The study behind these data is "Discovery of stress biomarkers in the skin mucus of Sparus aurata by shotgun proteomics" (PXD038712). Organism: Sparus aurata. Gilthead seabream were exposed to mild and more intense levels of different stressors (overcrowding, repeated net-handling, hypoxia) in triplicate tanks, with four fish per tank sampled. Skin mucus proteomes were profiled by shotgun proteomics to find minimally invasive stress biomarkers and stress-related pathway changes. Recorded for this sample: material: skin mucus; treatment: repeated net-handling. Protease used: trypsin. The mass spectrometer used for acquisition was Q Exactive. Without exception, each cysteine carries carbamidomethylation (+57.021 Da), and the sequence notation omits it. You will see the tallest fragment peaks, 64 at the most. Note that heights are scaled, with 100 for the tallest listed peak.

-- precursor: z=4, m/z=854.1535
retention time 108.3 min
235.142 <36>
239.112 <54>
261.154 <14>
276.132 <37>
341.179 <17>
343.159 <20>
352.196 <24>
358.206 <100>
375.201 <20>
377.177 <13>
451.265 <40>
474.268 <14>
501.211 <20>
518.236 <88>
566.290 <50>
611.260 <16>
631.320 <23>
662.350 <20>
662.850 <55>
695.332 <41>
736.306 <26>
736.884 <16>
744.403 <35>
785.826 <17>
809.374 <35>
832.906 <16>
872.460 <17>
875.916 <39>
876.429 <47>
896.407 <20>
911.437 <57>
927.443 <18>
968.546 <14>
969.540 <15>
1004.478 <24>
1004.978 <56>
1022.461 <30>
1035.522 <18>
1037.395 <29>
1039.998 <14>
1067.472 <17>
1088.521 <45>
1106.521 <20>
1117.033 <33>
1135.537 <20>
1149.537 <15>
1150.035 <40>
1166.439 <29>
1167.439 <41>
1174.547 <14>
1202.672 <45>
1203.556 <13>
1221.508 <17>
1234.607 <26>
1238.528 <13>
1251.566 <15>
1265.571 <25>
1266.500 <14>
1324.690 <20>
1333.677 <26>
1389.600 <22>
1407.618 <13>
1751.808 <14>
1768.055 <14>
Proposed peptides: {"HTIVDENSNGNGPAWASGVNKDDYQLICPNK": "99%"}
Formula: C145H221N43O51S | Cleavages seen: 22 of 30 | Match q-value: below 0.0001 | Order not fixed by the main ion series: H1-T2, N9-G10, S17-K21, N30-K31
Identified fragments: y2 261.154; y3 358.206; y4 518.236; y5 631.320; y6 744.403; y7 872.460; y8 1035.522; y10 1265.571; y15²⁺ 875.916; y16²⁺ 911.437; y17²⁺ 1004.478; y18²⁺ 1039.998; y19²⁺ 1088.521; y20²⁺ 1117.033; b2 239.112; b3 352.196; b4 451.265; b5 566.290; b6 695.332; b7 809.374; b8 896.407; b10 1067.472; b12 1238.528; y3-NH3 341.179; y4-NH3 501.211; b12-NH3 1221.508; b12-NH3²⁺ 611.260; b14-NH3 1389.600; y17²⁺ M+1 1004.978